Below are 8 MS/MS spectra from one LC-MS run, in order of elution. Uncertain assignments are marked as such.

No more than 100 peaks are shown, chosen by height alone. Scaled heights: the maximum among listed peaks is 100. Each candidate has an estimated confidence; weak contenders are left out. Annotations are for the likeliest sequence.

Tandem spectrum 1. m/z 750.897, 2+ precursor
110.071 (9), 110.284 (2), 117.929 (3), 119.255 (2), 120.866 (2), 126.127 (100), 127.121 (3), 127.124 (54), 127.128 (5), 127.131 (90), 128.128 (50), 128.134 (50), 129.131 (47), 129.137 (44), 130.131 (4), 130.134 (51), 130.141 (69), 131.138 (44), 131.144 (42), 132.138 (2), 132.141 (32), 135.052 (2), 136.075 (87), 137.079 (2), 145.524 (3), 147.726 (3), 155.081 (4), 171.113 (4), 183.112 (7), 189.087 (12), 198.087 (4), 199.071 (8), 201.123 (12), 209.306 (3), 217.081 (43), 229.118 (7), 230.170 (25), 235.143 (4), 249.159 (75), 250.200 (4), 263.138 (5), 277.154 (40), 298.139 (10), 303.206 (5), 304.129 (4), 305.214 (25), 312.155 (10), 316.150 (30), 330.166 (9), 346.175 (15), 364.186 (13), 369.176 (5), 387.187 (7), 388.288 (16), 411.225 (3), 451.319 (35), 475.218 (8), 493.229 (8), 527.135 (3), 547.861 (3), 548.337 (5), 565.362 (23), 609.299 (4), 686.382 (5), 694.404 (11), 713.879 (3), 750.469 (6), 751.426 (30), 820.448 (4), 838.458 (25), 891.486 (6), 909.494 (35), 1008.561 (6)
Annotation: 126.127 = reporter, 127.121 = reporter, 127.124 = reporter, 127.128 = reporter, 127.131 = reporter, 128.128 = reporter, 128.134 = reporter, 129.131 = reporter, 129.137 = reporter, 130.131 = reporter, 130.134 = reporter, 130.141 = reporter, 131.138 = reporter, 131.144 = reporter, 132.138 = reporter, 132.141 = reporter, 136.075 = Y immonium, 137.079 = Y immonium iso1, 171.113 = VA internal, 183.112 = LS-H2O internal, 189.087 = SE-CO internal, 199.071 = SE-H2O internal, 201.123 = LS internal, 217.081 = SE internal, 229.118 = EV internal, 249.159 = a2, 277.154 = b2, 298.139 = SEV-H2O internal, 305.214 = intact tag, 312.155 = LSE-H2O internal, 316.150 = SEV internal, 330.166 = LSE internal, 346.175 = b3-H2O, 364.186 = b3, 387.187 = SEVA internal, 451.319 = y1, 475.218 = b4-H2O, 493.229 = b4, 548.337 = y2-NH3, 565.362 = y2, 694.404 = y3, 820.448 = y5-H2O, 838.458 = y5, 891.486 = y6-H2O, 909.494 = y6, 1008.561 = y7
Matches:
1. YLSEVASGENK[+304.2071] [secure, 99%]
Molecular formula: C59[13C]7H106N14[15N]2O23
Theoretical neutral mass: 1499.7792 Da

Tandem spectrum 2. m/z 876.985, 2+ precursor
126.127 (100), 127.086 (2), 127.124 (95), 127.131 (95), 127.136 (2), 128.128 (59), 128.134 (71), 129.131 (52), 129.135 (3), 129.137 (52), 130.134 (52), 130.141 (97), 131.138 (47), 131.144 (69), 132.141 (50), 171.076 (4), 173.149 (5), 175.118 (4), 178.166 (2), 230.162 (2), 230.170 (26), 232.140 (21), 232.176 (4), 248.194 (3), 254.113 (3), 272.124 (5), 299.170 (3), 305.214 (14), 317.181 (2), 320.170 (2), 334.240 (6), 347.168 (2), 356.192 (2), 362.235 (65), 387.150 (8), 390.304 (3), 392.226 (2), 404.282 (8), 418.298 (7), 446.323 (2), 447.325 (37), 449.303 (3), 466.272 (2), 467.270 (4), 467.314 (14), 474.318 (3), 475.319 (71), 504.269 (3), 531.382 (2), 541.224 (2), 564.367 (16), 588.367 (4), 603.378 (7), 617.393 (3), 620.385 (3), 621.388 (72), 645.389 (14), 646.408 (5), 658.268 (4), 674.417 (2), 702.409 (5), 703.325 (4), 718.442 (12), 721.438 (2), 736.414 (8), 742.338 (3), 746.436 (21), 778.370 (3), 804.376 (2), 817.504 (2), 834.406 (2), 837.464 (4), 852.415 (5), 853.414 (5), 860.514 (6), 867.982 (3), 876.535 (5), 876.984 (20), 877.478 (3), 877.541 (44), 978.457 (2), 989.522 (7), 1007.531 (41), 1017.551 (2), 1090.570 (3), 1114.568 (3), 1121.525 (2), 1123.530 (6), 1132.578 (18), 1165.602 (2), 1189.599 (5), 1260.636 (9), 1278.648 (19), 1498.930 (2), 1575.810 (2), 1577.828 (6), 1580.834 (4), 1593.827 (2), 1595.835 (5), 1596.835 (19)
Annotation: 126.127 = reporter, 127.124 = reporter, 127.131 = reporter, 127.136 = reporter, 128.128 = reporter, 128.134 = reporter, 129.131 = reporter, 129.135 = reporter, 129.137 = reporter, 130.134 = reporter, 130.141 = reporter, 131.138 = reporter, 131.144 = reporter, 132.141 = reporter, 171.076 = P[+15.9949]G internal, 254.113 = P[+15.9949]GT-H2O internal, 272.124 = P[+15.9949]GT internal, 305.214 = intact tag, 334.240 = a1, 362.235 = b1, 387.150 = P[+15.9949]GTD internal, 447.325 = a2, 475.319 = b2, 504.269 = y7++, 564.367 = y2, 588.367 = b3, 603.378 = y3-H2O, 617.393 = a4, 621.388 = y3, 645.389 = b4, 718.442 = a5, 736.414 = y4, 746.436 = b5, 837.464 = y5, 867.982 = precursor-H2O++, 876.984 = precursor++, 877.478 = precursor++ iso1, 989.522 = y7-H2O, 1007.531 = y7, 1017.551 = b8, 1090.570 = y8-H2O, 1114.568 = b9-H2O, 1132.578 = b9, 1165.602 = y9, 1189.599 = b10, 1260.636 = y10-H2O, 1278.648 = y10
Matches:
1. [+304.2071]-GLP[+15.9949]GTP[+15.9949]GTDGP[+15.9949]K[+304.2071] [favoured, 75%]

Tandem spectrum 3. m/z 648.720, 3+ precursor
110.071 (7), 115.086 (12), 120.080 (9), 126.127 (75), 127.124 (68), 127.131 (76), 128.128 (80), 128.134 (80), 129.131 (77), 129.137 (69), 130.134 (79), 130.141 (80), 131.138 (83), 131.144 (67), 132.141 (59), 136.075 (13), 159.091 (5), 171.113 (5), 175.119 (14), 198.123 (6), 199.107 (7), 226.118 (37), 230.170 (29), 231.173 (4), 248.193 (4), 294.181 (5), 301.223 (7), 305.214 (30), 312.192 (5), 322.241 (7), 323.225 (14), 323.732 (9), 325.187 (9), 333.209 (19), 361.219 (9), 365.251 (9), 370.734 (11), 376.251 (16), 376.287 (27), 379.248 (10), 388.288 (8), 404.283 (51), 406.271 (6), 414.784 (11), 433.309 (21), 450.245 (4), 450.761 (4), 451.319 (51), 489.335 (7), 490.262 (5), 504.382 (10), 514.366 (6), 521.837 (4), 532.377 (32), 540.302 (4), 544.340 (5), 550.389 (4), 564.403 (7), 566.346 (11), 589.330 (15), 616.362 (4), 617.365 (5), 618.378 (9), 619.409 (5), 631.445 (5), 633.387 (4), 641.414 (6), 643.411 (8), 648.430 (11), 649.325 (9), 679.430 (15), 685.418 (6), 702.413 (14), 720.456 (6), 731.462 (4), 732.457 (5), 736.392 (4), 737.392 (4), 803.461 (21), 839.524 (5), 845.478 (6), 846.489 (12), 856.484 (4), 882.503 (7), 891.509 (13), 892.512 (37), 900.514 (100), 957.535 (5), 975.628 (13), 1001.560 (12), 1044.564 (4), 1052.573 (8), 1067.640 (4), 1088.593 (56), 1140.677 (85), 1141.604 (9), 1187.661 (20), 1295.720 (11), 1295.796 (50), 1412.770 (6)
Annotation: 126.127 = reporter, 127.124 = reporter, 127.131 = reporter, 128.128 = reporter, 128.134 = reporter, 129.131 = reporter, 129.137 = reporter, 130.134 = reporter, 130.141 = reporter, 131.138 = reporter, 131.144 = reporter, 132.141 = reporter, 175.119 = y1, 294.181 = PTL-H2O internal, 305.214 = intact tag, 312.192 = PTL internal, 325.187 = VPQ internal, 361.219 = y3, 370.734 = b4-NH3++, 379.248 = b4++, 433.309 = b1, 450.761 = y8++, 490.262 = y4, 504.382 = a2, 514.366 = b2-H2O, 532.377 = b2, 540.302 = PTLVE internal, 589.330 = y5, 702.413 = y6, 803.461 = y7, 839.524 = b5-NH3, 882.503 = y8-H2O, 900.514 = y8, 1001.560 = y9, 1088.593 = y10, 1187.661 = y11, 1412.770 = y13
Matches:
1. [+304.2071]-KVPQVSTPTLVEVSR [probable, 90%]
2. K[+304.2071]VPQVSTPTLVEVSR [outside chance, 10%]
Molecular formula: C80[13C]7H151N21[15N]2O26
Theoretical neutral mass: 1943.1376 Da

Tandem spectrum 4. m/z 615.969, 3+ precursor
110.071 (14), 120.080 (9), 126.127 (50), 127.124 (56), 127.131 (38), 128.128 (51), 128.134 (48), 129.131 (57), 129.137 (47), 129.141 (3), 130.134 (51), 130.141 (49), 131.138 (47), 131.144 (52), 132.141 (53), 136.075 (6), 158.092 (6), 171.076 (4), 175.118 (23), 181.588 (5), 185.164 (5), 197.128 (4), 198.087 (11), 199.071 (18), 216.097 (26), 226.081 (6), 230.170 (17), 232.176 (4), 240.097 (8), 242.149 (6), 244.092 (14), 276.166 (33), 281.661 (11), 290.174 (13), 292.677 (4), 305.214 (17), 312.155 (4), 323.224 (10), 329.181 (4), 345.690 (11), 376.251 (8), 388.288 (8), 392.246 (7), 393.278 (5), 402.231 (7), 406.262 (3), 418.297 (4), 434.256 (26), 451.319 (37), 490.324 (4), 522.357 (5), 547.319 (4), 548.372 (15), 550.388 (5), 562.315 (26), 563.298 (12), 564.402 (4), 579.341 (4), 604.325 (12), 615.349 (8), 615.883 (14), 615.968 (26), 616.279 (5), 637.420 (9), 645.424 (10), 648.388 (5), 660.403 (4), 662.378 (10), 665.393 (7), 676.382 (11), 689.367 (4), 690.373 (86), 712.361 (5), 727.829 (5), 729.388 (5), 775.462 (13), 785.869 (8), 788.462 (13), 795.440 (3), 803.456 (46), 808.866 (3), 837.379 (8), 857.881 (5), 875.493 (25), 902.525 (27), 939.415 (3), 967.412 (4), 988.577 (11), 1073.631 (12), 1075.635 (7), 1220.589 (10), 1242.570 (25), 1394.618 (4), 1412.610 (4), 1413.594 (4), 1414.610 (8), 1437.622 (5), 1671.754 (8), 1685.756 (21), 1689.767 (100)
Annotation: 120.080 = F immonium, 126.127 = reporter, 127.124 = reporter, 127.131 = reporter, 128.128 = reporter, 128.134 = reporter, 129.131 = reporter, 129.137 = reporter, 129.141 = reporter, 130.134 = reporter, 130.141 = reporter, 131.138 = reporter, 131.144 = reporter, 132.141 = reporter, 158.092 = y1-NH3, 175.118 = y1, 276.166 = y2, 305.214 = intact tag, 392.246 = b1, 604.325 = b3, 615.968 = precursor+++, 712.361 = y6-NH3, 727.829 = y12++, 729.388 = y6, 1242.570 = y10, 1437.622 = y12-NH3
Matches:
1. [+304.2071]-SPDFTNENPLETR and a sodium ion in place of a proton (+21.982 Da), position not fixed by the fragments [uncertain, 40%]

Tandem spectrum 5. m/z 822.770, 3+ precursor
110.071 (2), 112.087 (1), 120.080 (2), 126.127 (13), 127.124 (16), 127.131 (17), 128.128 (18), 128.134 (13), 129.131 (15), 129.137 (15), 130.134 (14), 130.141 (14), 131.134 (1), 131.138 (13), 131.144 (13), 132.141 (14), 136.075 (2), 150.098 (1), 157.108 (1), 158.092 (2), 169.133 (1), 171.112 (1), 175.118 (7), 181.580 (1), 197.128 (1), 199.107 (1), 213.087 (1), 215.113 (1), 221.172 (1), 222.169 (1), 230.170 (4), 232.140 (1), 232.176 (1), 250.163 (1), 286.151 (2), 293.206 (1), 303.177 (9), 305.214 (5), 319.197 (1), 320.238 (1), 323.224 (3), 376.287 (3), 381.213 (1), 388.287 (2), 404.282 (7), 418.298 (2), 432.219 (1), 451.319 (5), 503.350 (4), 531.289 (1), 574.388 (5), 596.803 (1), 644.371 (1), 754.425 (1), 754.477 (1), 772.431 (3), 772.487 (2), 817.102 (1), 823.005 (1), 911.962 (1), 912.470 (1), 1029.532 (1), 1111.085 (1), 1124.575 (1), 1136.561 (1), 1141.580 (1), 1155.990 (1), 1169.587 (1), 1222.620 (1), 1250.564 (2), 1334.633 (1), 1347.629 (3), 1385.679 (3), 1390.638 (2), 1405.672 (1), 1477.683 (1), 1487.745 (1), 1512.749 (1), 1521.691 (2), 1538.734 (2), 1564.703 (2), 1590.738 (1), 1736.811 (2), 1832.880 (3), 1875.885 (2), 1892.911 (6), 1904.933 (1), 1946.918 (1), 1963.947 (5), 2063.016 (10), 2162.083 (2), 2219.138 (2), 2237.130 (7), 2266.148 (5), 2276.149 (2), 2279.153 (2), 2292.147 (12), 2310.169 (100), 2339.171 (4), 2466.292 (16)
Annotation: none
Matches: none found

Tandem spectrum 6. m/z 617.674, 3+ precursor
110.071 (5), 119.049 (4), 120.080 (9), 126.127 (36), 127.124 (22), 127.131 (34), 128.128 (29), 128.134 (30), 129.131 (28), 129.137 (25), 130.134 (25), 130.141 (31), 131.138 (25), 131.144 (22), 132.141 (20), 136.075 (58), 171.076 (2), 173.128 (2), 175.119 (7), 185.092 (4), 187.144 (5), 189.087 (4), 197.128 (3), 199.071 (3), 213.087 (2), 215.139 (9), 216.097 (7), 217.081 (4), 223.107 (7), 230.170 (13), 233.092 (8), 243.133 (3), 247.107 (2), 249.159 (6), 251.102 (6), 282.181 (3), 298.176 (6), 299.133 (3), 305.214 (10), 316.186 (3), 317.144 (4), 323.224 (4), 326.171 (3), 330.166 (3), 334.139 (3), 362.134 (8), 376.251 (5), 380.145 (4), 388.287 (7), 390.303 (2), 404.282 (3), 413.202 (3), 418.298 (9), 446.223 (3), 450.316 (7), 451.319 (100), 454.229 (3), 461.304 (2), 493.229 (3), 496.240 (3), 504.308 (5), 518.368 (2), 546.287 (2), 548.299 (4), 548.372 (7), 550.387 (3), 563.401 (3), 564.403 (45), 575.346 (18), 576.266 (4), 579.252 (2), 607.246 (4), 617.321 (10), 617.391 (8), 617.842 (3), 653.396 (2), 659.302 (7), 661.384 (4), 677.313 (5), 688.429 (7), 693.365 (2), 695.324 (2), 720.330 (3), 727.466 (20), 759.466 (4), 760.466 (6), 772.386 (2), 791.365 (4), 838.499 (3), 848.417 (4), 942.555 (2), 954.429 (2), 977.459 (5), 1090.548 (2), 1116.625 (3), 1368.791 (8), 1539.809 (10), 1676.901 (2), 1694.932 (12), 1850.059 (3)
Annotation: 126.127 = reporter, 127.124 = reporter, 127.131 = reporter, 128.128 = reporter, 128.134 = reporter, 129.131 = reporter, 129.137 = reporter, 130.134 = reporter, 130.141 = reporter, 131.138 = reporter, 131.144 = reporter, 132.141 = reporter, 136.075 = Y immonium, 171.076 = TS-H2O internal, 187.144 = LT-CO internal, 189.087 = TS internal, 197.128 = LT-H2O internal, 199.071 = SE-H2O internal, 215.139 = LT internal, 216.097 = SQ internal, 217.081 = SE internal, 223.107 = a2, 233.092 = b2-H2O, 243.133 = EL internal, 251.102 = b2, 298.176 = LTT-H2O internal, 299.133 = TSQ-H2O internal, 305.214 = intact tag, 316.186 = LTT internal, 317.144 = TSQ internal, 330.166 = SEL internal, 362.134 = b3-H2O, 380.145 = b3, 451.319 = y1, 493.229 = b4, 564.403 = y2, 576.266 = b5-H2O, 677.313 = b6-H2O, 695.324 = b6, 727.466 = y3, 838.499 = y4-NH3, 942.555 = y5
Matches:
1. YSELTTLTSQYIK[+304.2071] [secure, 99%]
Molecular formula: C78[13C]7H136N16[15N]2O27
Theoretical neutral mass: 1849.9998 Da

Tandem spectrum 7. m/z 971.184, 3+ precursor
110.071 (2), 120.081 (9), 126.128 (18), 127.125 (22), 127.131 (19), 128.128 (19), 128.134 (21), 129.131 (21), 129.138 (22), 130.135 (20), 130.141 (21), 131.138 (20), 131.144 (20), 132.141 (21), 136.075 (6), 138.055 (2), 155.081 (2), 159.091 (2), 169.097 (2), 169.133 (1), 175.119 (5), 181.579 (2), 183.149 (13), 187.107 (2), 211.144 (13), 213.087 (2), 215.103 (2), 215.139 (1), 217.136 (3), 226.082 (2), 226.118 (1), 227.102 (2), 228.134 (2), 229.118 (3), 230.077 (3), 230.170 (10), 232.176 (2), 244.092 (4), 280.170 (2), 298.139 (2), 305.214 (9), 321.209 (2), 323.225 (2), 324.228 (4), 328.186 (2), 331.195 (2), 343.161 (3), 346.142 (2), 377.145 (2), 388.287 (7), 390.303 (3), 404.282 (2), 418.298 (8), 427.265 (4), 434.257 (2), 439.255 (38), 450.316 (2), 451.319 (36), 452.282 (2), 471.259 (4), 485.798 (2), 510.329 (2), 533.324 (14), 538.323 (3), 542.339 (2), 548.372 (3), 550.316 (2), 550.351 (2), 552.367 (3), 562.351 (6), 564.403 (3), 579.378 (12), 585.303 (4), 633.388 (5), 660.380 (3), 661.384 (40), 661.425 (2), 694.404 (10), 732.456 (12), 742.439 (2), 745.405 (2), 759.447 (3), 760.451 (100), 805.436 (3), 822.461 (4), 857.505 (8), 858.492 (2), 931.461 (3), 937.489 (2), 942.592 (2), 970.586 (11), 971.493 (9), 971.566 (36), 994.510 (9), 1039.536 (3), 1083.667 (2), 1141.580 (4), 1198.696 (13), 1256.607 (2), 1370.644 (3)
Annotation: 120.081 = F immonium, 126.128 = reporter, 127.125 = reporter, 127.131 = reporter, 128.128 = reporter, 128.134 = reporter, 129.131 = reporter, 129.138 = reporter, 130.135 = reporter, 130.141 = reporter, 131.138 = reporter, 131.144 = reporter, 132.141 = reporter, 183.149 = PI-CO internal, 187.107 = DV-CO internal, 211.144 = PI internal, 215.103 = DV internal, 228.134 = QV internal, 229.118 = ID internal, 230.077 = ND internal, 244.092 = DQ internal, 305.214 = intact tag, 324.228 = PII internal, 328.186 = IDV internal, 343.161 = DQV internal, 346.142 = DVM internal, 377.145 = NDF internal, 390.303 = a1, 418.298 = b1, 439.255 = PIID internal, 451.319 = y1, 533.324 = b2, 538.323 = PIIDV internal, 562.351 = y2-NH3, 579.378 = y2, 633.388 = a3, 661.384 = b3, 694.404 = y3, 732.456 = a4, 742.439 = b4-H2O, 760.451 = b4, 805.436 = y4-NH3, 822.461 = y4, 857.505 = b5, 937.489 = y5, 994.510 = y6, 1083.667 = b7, 1141.580 = y7, 1198.696 = b8, 1256.607 = y8, 1370.644 = y9
Matches:
1. [+304.2071]-IDQVPIIDVMINDFGDQN[+0.9840]QK[+304.2071] [secure, 99%]
Molecular formula: C116[13C]14H209N27[15N]4O41S
Theoretical neutral mass: 2910.5294 Da

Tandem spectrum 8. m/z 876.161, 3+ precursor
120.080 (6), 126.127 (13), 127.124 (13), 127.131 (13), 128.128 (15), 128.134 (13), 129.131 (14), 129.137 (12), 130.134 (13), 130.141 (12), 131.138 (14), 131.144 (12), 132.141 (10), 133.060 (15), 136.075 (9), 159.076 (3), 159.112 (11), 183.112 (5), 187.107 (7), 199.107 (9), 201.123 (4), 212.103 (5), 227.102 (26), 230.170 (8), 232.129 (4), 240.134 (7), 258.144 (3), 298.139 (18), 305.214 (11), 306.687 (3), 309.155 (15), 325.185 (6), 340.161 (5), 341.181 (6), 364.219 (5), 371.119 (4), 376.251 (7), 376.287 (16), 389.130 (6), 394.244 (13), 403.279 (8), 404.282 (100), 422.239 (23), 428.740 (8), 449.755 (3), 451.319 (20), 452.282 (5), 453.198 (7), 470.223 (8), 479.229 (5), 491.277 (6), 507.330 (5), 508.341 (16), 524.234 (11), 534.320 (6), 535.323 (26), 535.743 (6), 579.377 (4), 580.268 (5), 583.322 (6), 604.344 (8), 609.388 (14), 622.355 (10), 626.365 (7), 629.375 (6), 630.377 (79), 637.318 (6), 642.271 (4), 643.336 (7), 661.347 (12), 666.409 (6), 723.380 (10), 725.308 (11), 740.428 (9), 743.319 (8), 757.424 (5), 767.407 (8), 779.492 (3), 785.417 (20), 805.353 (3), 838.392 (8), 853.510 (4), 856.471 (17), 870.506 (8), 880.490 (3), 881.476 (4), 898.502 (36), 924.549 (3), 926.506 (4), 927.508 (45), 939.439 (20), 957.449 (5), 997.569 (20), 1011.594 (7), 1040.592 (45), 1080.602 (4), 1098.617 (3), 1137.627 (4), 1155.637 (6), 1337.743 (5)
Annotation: 126.127 = reporter, 127.124 = reporter, 127.131 = reporter, 128.128 = reporter, 128.134 = reporter, 129.131 = reporter, 129.137 = reporter, 130.134 = reporter, 130.141 = reporter, 131.138 = reporter, 131.144 = reporter, 132.141 = reporter, 136.075 = Y immonium, 232.129 = y2, 240.134 = VTG-H2O internal, 258.144 = VTG internal, 298.139 = PEA internal, 305.214 = intact tag, 309.155 = PPN internal, 325.185 = PNI internal, 376.287 = a1, 404.282 = b1, 422.239 = IPPN internal, 453.198 = PEPE internal, 524.234 = PEPEA internal, 535.323 = PPNIL internal, 622.355 = PPNILS internal, 630.377 = b3, 637.318 = PEPEAI internal, 856.471 = b5, 927.508 = b6, 1040.592 = b7
Matches:
1. [+304.2071]-VPEPEAIPPNILSYLVTGISVN [probable, 90%]
Molecular formula: C115[13C]7H197N25[15N]2O36
Theoretical neutral mass: 2625.4590 Da

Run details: The sample derives from Mus musculus. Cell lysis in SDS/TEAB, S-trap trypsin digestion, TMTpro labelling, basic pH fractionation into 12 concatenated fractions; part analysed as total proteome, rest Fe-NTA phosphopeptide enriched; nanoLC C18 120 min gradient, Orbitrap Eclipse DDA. The sample was digested using trypsin.